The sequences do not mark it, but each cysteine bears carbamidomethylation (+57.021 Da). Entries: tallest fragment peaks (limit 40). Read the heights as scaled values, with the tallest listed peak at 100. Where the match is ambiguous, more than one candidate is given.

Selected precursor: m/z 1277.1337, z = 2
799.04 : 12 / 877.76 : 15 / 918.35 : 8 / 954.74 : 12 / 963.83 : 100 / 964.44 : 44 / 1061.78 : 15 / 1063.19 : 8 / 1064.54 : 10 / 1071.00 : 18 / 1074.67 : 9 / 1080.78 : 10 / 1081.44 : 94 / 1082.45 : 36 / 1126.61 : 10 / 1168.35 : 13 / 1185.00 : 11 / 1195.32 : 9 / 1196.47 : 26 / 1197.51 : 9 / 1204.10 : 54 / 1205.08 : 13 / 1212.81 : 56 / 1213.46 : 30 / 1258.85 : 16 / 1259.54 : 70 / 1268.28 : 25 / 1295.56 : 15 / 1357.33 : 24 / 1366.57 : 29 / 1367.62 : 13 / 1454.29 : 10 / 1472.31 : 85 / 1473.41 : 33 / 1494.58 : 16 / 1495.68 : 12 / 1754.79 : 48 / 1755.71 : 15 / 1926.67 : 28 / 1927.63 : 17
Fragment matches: 918.35: y8; 1081.44: y9 +Y; 1196.47: y10 +D; 1295.56: y11 +V; 1366.57: y12 +A; 1494.58: y13 +K; 1754.79: y15 +ME; 877.76: y15^2; 1926.67: y17 +GD; 963.83: y17^2; 1071.00: y19^2 +VD; 1185.00: y21^2 +VE; 799.04: b8; 1357.33: b13; 1472.31: b14 +D; 1074.67: b19^2; 1204.10: b22^2 +GMA; 1063.19: y9-18; 1064.54: y9-17; 1126.61: y20-18^2; 1268.28: p-18^2; 1082.45: y9+i; 1197.51: y10+i; 1367.62: y12+i; 1473.41: b14+i; 1495.68: y13+i; 1755.71: y15+i; 1927.63: y17+i
Peptide call: ALVEVDGDMEKAVDYLRENGMAK [99%]
Mods: none
Formula: C108H177N29O38S2
Monoisotopic mass: 2552.2251 Da
Matched intensity: 73%
Bonds covered: 12 of 22
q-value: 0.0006
From protein: Elongation factor Ts (tsf, A0A2T5IK99)
Location: 26-48
Protein's organism: Trichococcus patagoniensis
Observed mass: 2552.253 Da
Stretches of unproven order: A1-L2, V3-E4, V5-D6, G7-D8, M9-E10, L16-N19, G20-A22

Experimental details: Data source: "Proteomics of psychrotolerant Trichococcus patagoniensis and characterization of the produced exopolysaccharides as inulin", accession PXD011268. Species: Trichococcus patagoniensis. The sample: strain: DSM 18806T; material: cells; treatment: growth at 0 °C; extract: French press lysate, in-gel tryptic digest; fraction: gel slice c. The protein sample was treated with trypsin for digestion. Instrument: LTQ Orbitrap; fragmentation: CID. Fragment masses are of low resolution, good to about 0.5 m/z.